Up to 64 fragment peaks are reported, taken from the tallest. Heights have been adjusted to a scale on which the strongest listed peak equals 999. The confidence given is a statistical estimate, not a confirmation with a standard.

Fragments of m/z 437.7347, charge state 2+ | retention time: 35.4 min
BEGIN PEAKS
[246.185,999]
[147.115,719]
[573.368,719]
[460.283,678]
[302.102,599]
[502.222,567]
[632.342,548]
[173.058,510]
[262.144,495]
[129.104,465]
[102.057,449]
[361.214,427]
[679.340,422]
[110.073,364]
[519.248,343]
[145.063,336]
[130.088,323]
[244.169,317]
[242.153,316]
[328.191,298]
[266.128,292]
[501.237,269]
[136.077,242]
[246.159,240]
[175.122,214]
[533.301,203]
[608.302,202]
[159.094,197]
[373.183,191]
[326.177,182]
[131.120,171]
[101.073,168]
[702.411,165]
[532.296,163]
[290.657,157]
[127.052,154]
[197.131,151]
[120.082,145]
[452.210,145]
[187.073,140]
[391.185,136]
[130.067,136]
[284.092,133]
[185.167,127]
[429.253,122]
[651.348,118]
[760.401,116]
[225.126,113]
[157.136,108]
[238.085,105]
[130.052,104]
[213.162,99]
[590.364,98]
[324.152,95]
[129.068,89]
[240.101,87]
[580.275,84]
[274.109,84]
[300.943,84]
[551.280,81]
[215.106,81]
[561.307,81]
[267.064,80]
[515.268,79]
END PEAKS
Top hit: DGEIVDVK
Reliability: 99%
Modifications: none | Precursor error: +12.0 ppm | Share of listed intensity explained: 43% | Backbone bonds with an ion: 6 of 7 | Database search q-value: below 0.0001 | Precursor neutral mass: 873.455 Da | Stretches of unproven order: D1-G2
Assigned peaks:
102.057 → imm. E
129.104 → y1-H2O
130.088 → y1-NH3
145.063 → a2
147.115 → y1
173.058 → b2
246.185 → y2
274.109 → a3
284.092 → b3-H2O
302.102 → b3
328.191 → internal IVD
361.214 → y3
460.283 → y4
573.368 → y5
702.411 → y6
Looks chimeric with: GAHWVGAIQEDK [z=3] - b2 129.068, y2 262.144, b3 266.128, y3 391.185, b4 452.210, y4 519.248, b5 551.280, b6 608.302, b7 679.340

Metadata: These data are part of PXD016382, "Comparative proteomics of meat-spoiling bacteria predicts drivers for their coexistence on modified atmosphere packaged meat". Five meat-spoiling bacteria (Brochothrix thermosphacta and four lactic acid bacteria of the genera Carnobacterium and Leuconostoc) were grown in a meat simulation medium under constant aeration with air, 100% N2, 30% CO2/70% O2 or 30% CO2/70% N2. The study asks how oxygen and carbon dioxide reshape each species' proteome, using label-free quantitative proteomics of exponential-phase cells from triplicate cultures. Experimental condition: material: bacterial cells; medium: meat simulation medium; time: exponential growth phase. The digestion used trypsin. Data were collected with HCD fragmentation on Q Exactive HF-X.